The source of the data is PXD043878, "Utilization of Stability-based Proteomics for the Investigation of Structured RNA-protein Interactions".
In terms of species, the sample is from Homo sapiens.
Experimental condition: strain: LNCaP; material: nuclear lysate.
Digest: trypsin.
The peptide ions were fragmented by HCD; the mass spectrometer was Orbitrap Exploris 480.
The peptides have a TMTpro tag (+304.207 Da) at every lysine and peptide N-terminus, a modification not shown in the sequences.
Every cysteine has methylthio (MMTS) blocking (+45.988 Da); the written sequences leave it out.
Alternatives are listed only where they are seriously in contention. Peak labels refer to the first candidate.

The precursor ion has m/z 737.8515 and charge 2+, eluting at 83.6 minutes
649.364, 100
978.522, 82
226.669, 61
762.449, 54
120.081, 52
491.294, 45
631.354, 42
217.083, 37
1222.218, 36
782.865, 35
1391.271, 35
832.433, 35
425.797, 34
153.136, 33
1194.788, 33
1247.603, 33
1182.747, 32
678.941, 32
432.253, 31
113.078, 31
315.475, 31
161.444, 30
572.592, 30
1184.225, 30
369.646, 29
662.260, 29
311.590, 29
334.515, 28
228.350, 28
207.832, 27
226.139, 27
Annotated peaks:
mz,ion
491.294,b1
631.354,b3-18
649.364,b3
762.449,b4
978.522,b6
Peptide matches:
* WGTLTDCVVM: 0.70
Neutral mass: 1473.688 Da